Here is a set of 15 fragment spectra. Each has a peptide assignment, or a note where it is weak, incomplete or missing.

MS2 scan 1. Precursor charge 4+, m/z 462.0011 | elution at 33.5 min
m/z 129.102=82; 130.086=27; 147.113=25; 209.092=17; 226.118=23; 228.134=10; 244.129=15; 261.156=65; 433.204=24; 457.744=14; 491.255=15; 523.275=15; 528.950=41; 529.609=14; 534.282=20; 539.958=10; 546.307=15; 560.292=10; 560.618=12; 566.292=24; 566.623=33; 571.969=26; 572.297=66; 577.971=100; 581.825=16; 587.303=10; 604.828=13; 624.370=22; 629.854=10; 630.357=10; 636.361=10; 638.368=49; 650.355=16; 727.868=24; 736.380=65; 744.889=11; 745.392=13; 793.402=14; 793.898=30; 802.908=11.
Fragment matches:
* 147.113 = y1 +K
* 261.156 = y2 +N
* 433.204 = y4 +GD
* 604.828 = y11++
* 539.958 = y15+++
* 577.971 = y16+++ +N
* 228.134 = b2 +LN
* 546.307 = b10++
* 638.368 = b12++ +IA
* 528.950 = b15+++ +HGD
* 129.102 = y1-H2O
* 130.086 = y1-NH3
* 244.129 = y2-NH3
* 736.380 = y7-H2O
* 629.854 = b12-NH3++
* 457.744 = p-NH3++++
* 630.357 = b12-NH3++ isotope
Top candidate: LNN[Ammonia-loss]GRVANLRIAHGDNK, 60% / LNNGRVAN[Ammonia-loss]LRIAHGDNK, 5%
The fragments leave the site open.
Observed mass: 1843.975 Da

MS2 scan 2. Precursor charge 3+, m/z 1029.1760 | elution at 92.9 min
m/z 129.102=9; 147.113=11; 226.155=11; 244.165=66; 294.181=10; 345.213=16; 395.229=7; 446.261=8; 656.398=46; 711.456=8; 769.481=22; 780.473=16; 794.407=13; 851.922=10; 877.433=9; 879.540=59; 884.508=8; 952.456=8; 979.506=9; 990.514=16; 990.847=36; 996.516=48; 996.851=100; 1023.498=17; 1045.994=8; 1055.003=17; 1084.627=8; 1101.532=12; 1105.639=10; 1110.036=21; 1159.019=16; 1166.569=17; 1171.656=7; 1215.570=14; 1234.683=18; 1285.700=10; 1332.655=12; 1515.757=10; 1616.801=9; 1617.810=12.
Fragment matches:
* 147.113 = y1 +K
* 244.165 = y2 +P
* 345.213 = y3 +T
* 446.261 = y4 +T
* 656.398 = y6 +PL
* 769.481 = y7 +L
* 884.508 = y8 +D
* 1084.627 = y10 +SI
* 1171.656 = y11 +S
* 1285.700 = y12 +N
* 1515.757 = y14 +DD
* 1616.801 = y15 +T
* 877.433 = y16++ +H
* 1055.003 = y19++ +PEE
* 711.456 = b6
* 1332.655 = b11
* 1159.019 = b20++
* 1215.570 = b21++ +L
* 129.102 = y1-H2O
* 226.155 = y2-H2O
* 1045.994 = y19-H2O++
* 780.473 = b7-H3PO4
* 879.540 = b8-H3PO4
* 1105.639 = b10-H3PO4
* 1234.683 = b11-H3PO4
* 794.407 = b14-H3PO4++
* 851.922 = b15-H3PO4++
* 952.456 = b17-H3PO4++
* 1110.036 = b20-H3PO4++
* 1166.569 = b21-H3PO4++
* 996.516 = p-H3PO4+++
* 1023.498 = p-NH3+++
* 996.851 = p-H3PO4+++ isotope
* 1617.810 = y15 isotope
Top candidate: ITLRLNS[Phospho]VPEEHTDDNSSIDLPLTTPK, 95%
Calculated mass: 3084.5016 Da; Bonds covered: 15 of 26; Observed mass: 3084.506 Da

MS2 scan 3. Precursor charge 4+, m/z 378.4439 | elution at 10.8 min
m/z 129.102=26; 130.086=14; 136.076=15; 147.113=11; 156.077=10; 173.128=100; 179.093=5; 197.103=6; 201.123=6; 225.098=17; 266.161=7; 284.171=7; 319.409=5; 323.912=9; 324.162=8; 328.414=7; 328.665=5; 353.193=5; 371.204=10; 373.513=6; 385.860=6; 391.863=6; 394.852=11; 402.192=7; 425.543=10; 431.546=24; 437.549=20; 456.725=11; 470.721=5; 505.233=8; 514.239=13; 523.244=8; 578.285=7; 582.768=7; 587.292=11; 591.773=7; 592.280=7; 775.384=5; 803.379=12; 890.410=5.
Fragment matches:
* 147.113 = y1 +K
* 284.171 = y2 +H
* 371.204 = y3 +S
* 587.292 = y10++
* 391.863 = y10+++
* 437.549 = y11+++ +H
* 328.414 = y11++++
* 201.123 = b2 +SL
* 129.102 = y1-H2O
* 130.086 = y1-NH3
* 266.161 = y2-H2O
* 353.193 = y3-H2O
* 578.285 = y10-H2O++
* 173.128 = a2
* 197.103 = HS-CO internal
* 225.098 = HS internal
* 136.076 = Y immonium
* 328.665 = y11++++ isotope
Top candidate: SLHTSRSAYHSHK, 80%
Observed mass: 1509.746 Da

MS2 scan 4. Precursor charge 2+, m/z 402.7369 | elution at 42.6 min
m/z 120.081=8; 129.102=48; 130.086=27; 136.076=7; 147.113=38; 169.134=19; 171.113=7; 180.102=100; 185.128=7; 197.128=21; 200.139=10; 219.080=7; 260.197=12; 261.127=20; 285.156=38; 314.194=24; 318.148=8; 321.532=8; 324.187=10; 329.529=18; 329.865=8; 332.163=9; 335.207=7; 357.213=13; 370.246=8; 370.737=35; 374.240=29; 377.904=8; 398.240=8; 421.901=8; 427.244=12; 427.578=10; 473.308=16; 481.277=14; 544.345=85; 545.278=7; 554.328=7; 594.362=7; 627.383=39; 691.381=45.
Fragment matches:
* 147.113 = y1 +K
* 260.197 = y2 +I
* 374.240 = y3 +N
* 473.308 = y4 +V
* 544.345 = y5 +A
* 691.381 = y6 +M[Oxidation]
* 261.127 = b2 +LM[Oxidation]
* 332.163 = b3 +A
* 545.278 = b5 +VN
* 129.102 = y1-H2O
* 130.086 = y1-NH3
* 357.213 = y3-NH3
* 627.383 = y6-CH4SO
* 197.128 = b2-CH4SO
* 481.277 = b5-CH4SO
* 594.362 = b6-CH4SO
* 370.737 = p-CH4SO++
* 285.156 = AVN internal
* 318.148 = M[Oxidation]AV internal
* 398.240 = AVNI internal
Top candidate: LM[Oxidation]AVNIK, 99%
Calculated mass: 803.4575 Da; Bonds covered: 6 of 6; From protein: DNA mismatch repair protein Msh2 (LOC113498334, A0A7E5W1F4); Observed mass: 803.459 Da

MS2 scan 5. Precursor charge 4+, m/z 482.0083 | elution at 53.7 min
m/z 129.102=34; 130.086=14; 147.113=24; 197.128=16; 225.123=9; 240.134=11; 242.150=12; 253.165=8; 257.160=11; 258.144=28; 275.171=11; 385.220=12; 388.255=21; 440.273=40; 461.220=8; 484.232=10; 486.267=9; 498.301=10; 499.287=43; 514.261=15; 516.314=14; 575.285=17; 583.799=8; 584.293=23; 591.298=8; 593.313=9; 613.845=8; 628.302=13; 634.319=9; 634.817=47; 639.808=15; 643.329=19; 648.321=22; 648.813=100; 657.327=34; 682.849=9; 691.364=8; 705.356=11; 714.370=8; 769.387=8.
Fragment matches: nothing assigned
Top candidate: not identified
Observed mass: 1924.004 Da

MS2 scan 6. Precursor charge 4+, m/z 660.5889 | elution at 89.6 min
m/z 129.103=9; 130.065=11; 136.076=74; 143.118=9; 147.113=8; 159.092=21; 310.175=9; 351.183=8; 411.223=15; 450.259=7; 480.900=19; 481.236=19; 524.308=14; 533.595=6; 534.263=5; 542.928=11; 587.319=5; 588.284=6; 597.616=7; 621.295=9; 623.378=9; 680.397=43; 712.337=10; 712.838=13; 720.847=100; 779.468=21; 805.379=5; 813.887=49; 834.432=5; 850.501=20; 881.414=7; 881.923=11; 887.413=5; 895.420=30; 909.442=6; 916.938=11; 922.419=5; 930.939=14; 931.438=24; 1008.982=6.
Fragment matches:
* 147.113 = y1 +K
* 310.175 = y2 +Y
* 411.223 = y3 +T
* 524.308 = y4 +L
* 623.378 = y5 +V
* 680.397 = y6 +G
* 779.468 = y7 +V
* 850.501 = y8 +A
* 450.259 = b3 +[Carbamyl]-IRH
* 587.319 = b4 +H
* 351.183 = b5++ +N
* 720.847 = b11++
* 480.900 = b11+++
* 813.887 = b12++ +W
* 542.928 = b12+++
* 895.420 = b13++ +Y
* 930.939 = b14++ +A
* 1008.982 = b16++ +VG
* 712.337 = b11-NH3++
* 805.379 = b12-NH3++
* 922.419 = b14-NH3++
* 129.103 = a1
* 136.076 = Y immonium
* 159.092 = W immonium
* 481.236 = b11+++ isotope
* 712.838 = b11-NH3++ isotope
* 931.438 = b14++ isotope
Top candidate: [Carbamyl]-IRHHNYARSFDWYAVGVLTYK, 55%
Observed mass: 2638.326 Da

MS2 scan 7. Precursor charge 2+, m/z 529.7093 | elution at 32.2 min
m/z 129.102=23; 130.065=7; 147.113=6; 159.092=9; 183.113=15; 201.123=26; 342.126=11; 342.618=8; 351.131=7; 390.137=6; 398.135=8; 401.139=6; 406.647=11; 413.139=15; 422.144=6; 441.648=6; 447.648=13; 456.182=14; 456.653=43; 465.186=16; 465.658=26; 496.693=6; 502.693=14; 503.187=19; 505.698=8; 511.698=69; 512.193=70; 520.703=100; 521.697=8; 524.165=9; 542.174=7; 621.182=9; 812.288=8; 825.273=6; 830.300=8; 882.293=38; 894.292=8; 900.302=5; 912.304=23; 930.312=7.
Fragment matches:
* 147.113 = y1 +K
* 351.131 = y5++
* 830.300 = y6 +E
* 465.186 = y7++ +V
* 825.273 = b6
* 912.304 = b7 +S
* 129.102 = y1-H2O
* 342.126 = y5-H2O++
* 342.618 = y5-NH3++
* 812.288 = y6-H2O
* 406.647 = y6-H2O++
* 456.182 = y7-H2O++
* 621.182 = b5-H2O
* 894.292 = b7-H2O
* 201.123 = a2
* 520.703 = p-H2O++
* 159.092 = W immonium
Top candidate: EVEENWSK, carrying a calcium ion in place of two protons (+37.947 Da) at an undetermined site, 90%
Observed mass: 1057.404 Da

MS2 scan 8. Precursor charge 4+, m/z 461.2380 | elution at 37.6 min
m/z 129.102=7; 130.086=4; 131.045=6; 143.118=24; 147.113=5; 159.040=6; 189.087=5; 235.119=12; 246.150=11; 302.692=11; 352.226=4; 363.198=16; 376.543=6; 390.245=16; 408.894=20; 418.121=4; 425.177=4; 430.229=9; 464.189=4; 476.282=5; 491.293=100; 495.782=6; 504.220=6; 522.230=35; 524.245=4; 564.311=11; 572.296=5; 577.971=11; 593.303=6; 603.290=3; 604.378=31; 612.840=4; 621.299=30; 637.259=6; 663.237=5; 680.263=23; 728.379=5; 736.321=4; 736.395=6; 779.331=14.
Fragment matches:
* 147.113 = y1 +K
* 430.229 = y4 +PAD
* 728.379 = y14++
* 129.102 = y1-H2O
* 130.086 = y1-NH3
* 143.118 = a1
Top candidate: [Carbamidomethyl]-ISESLVRHASTSSPADK, 35%
Observed mass: 1840.923 Da

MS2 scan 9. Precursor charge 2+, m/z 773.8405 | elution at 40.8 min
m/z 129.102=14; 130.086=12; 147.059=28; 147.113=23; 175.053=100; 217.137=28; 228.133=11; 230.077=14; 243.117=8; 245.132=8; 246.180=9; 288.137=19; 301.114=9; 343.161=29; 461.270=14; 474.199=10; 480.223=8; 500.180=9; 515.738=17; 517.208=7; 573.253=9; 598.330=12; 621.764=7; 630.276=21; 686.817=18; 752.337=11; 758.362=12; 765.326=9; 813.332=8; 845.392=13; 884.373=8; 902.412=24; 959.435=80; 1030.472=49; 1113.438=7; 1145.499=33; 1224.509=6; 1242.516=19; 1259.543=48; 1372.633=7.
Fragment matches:
* 147.113 = y1 +K
* 246.180 = y2 +V
* 461.270 = y4 +NT
* 598.330 = y5 +H
* 758.362 = y6 +C[Carbamidomethyl]
* 845.392 = y7 +S
* 902.412 = y8 +G
* 959.435 = y9 +G
* 480.223 = y9++
* 1030.472 = y10 +A
* 515.738 = y10++
* 1145.499 = y11 +D
* 573.253 = y11++
* 1259.543 = y12 +N
* 630.276 = y12++
* 1372.633 = y13 +I
* 686.817 = y13++
* 175.053 = b1 +[Carbamyl]-M
* 288.137 = b2 +I
* 517.208 = b4 +ND
* 129.102 = y1-H2O
* 130.086 = y1-NH3
* 1242.516 = y12-NH3
* 621.764 = y12-NH3++
* 500.180 = b4-NH3
* 147.059 = a1
* 765.326 = p-NH3++
* 228.133 = IN internal
* 230.077 = ND internal
* 301.114 = NDA internal
* 343.161 = IND internal
Top candidate: [Carbamyl]-MINDAGGSC[Carbamidomethyl]HNTVK, 85%
Calculated mass: 1545.6664 Da; Bonds covered: 12 of 13; Observed mass: 1545.666 Da

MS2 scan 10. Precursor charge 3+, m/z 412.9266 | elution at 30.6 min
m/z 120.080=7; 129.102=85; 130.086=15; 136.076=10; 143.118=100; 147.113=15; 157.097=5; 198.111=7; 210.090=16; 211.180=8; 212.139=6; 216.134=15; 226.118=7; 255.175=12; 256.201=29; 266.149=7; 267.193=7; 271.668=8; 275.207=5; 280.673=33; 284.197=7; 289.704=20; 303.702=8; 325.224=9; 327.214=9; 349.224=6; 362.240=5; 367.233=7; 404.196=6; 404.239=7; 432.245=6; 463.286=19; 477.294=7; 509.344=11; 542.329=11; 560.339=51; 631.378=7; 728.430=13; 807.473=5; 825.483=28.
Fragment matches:
* 147.113 = y1 +K
* 275.207 = y2 +K
* 362.240 = y3 +S
* 463.286 = y4 +T
* 560.339 = y5 +P
* 280.673 = y5++
* 631.378 = y6 +A
* 728.430 = y7 +P
* 825.483 = y8 +P
* 477.294 = y9++ +K
* 284.197 = b2 +[Carbamidomethyl]-LI
* 509.344 = b4 +KP
* 255.175 = b4++
* 303.702 = b5++ +P
* 129.102 = y1-H2O
* 130.086 = y1-NH3
* 542.329 = y5-H2O
* 271.668 = y5-H2O++
* 807.473 = y8-H2O
* 404.239 = y8-H2O++
* 143.118 = a1
* 256.201 = a2
* 216.134 = SK internal
* 266.149 = PPA internal
Top candidate: [Carbamidomethyl]-LIKPPAPTSKK, 70%
Observed mass: 1235.758 Da

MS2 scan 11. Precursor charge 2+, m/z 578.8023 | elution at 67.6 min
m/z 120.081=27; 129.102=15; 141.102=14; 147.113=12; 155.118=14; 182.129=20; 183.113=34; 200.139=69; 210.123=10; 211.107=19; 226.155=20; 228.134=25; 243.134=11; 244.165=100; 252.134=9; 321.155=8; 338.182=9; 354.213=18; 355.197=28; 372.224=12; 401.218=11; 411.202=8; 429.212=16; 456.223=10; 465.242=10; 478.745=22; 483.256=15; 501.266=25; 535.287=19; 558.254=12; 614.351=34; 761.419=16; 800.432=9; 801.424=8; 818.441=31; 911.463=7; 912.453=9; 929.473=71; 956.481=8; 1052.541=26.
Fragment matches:
* 147.113 = y1 +K
* 244.165 = y2 +P
* 372.224 = y3 +Q
* 501.266 = y4 +E
* 614.351 = y5 +L
* 761.419 = y6 +F
* 818.441 = y7 +G
* 929.473 = y8 +Q[Ammonia-loss]
* 465.242 = y8++
* 228.134 = b2 +NL
* 129.102 = y1-H2O
* 226.155 = y2-H2O
* 354.213 = y3-H2O
* 355.197 = y3-NH3
* 483.256 = y4-H2O
* 800.432 = y7-H2O
* 911.463 = y8-H2O
* 912.453 = y8-NH3
* 210.123 = b2-H2O
* 211.107 = b2-NH3
* 321.155 = b3-H2O
* 200.139 = a2
* 243.134 = LE internal
* 429.212 = LQ[Ammonia-loss]GF internal
* 120.081 = F immonium
Top candidate: NLQ[Ammonia-loss]GFLEQPK, 75%
Observed mass: 1155.590 Da

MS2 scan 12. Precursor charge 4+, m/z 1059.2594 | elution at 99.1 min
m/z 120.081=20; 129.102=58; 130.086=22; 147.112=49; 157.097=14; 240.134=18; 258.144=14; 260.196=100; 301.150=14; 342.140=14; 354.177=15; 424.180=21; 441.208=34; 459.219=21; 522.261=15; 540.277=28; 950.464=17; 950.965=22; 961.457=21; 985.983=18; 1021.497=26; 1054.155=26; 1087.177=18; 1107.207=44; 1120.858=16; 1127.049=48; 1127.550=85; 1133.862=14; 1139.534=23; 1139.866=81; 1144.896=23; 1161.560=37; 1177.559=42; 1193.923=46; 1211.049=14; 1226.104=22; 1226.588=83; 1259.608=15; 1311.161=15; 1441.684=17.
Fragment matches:
* 147.112 = y1 +K
* 260.196 = y2 +I
* 950.464 = y18++
* 985.983 = y19++ +A
* 1021.497 = y20++ +A
* 1127.049 = y22++ +PN
* 1139.534 = y32+++
* 157.097 = b2 +VG
* 258.144 = b3 +T
* 459.219 = b5 +NS
* 1133.862 = b32+++
* 130.086 = y1-NH3
* 1161.560 = y23-H3PO4++
* 240.134 = b3-H2O
* 354.177 = b4-H2O
* 441.208 = b5-H2O
* 540.277 = b6-H2O
* 129.102 = a2
* 301.150 = NSV internal
* 120.081 = F immonium
* 950.965 = y18++ isotope
* 1127.550 = y22++ isotope
* 1139.866 = y32+++ isotope
Top candidate: VGTNSVFLGTVYDYGIKS[Phospho]PNAASTSSNVTMTRGAANFDIK, 80%
Observed mass: 4233.008 Da

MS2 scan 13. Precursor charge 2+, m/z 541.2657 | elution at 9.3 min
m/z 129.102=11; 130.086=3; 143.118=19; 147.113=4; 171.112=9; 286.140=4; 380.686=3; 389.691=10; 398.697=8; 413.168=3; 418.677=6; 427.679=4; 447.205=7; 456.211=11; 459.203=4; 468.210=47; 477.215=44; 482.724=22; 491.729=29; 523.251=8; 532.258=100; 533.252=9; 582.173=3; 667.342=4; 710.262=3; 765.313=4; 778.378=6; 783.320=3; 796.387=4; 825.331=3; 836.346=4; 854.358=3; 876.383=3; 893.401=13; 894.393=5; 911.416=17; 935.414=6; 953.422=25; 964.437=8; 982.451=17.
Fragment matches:
* 147.113 = y1 +K
* 667.342 = y5
* 796.387 = y6 +E
* 398.697 = y6++
* 911.416 = y7 +D
* 456.211 = y7++
* 982.451 = y8 +A
* 491.729 = y8++
* 171.112 = b2 +VA
* 286.140 = b3 +D
* 582.173 = b5 +EE[Cation:Ca]
* 710.262 = b6 +K
* 935.414 = b8 +PK
* 468.210 = b8++
* 129.102 = y1-H2O
* 130.086 = y1-NH3
* 778.378 = y6-H2O
* 389.691 = y6-H2O++
* 893.401 = y7-H2O
* 894.393 = y7-NH3
* 447.205 = y7-H2O++
* 964.437 = y8-H2O
* 482.724 = y8-H2O++
* 459.203 = b8-H2O++
* 143.118 = a2
* 532.258 = p-H2O++
Top candidate: VADEEKPKK, carrying a calcium ion in place of two protons (+37.947 Da) at an undetermined site, 90%
Observed mass: 1080.517 Da

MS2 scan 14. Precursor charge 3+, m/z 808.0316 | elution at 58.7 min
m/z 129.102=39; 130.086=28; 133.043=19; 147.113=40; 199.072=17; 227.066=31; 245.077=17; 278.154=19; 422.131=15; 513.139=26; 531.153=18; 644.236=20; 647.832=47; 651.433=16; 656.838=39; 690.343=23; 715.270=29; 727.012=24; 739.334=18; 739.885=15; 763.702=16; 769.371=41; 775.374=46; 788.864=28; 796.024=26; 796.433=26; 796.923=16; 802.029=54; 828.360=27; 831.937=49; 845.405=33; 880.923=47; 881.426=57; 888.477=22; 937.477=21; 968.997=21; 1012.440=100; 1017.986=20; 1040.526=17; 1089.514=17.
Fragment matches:
* 147.113 = y1 +K
* 278.154 = y2 +M
* 828.360 = y8
* 1012.440 = y10 +PS
* 739.334 = y13++ +KRT[Phospho]
* 788.864 = y14++ +V
* 845.405 = y15++ +L
* 880.923 = y16++ +A
* 937.477 = y17++ +L
* 1089.514 = y20++ +GSC[Carbamidomethyl]
* 245.077 = b2 +ED
* 129.102 = y1-H2O
* 130.086 = y1-NH3
* 690.343 = y13-H3PO4++
* 739.885 = y14-H3PO4++
* 796.433 = y15-H3PO4++
* 831.937 = y16-H3PO4++
* 888.477 = y17-H3PO4++
* 1040.526 = y20-H3PO4++
* 227.066 = b2-H2O
* 531.153 = b5-H2O
* 644.236 = b6-H2O
* 715.270 = b7-H2O
* 656.838 = b12-H3PO4++
* 775.374 = p-H3PO4+++
* 802.029 = p-H2O+++
* 133.043 = C(cam) immonium
* 881.426 = y16++ isotope
Top candidate: EDGSC[Carbamidomethyl]LALVKRT[Phospho]PSSGMSSTMK, 85%
Calculated mass: 2421.0739 Da; Bonds covered: 10 of 21; Observed mass: 2421.073 Da

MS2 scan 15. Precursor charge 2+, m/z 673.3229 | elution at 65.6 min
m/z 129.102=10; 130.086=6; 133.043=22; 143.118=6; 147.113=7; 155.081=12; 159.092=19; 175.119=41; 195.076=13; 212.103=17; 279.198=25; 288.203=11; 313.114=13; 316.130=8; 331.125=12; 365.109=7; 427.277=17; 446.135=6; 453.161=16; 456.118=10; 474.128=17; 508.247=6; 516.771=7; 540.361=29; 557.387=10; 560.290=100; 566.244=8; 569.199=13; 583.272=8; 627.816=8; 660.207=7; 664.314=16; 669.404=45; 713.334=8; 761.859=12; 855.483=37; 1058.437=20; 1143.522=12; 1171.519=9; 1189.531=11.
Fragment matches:
* 175.119 = y1 +R
* 288.203 = y2 +L
* 557.387 = y4 +LR
* 516.771 = y7++ +C[Carbamidomethyl]WE
* 560.290 = y8++ +S
* 474.128 = b4
* 660.207 = b5 +W
* 1058.437 = b8 +ELR
* 1171.519 = b9 +L
* 427.277 = y3-NH3
* 540.361 = y4-NH3
* 669.404 = y5-NH3
* 855.483 = y6-NH3
* 456.118 = b4-H2O
* 446.135 = a4
* 1143.522 = a9
* 664.314 = p-H2O++
* 316.130 = WE internal
* 133.043 = C(cam) immonium
* 159.092 = W immonium
Top candidate: ED[Dehydrated]SC[Carbamidomethyl]WELRLR, 55% / E[Dehydrated]DSC[Carbamidomethyl]WELRLR, 35%
The fragments leave the site open.
Observed mass: 1344.631 Da

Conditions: Digestion of the proteins employed trypsin. Instrument and fragmentation method: Orbitrap Exploris 480, HCD.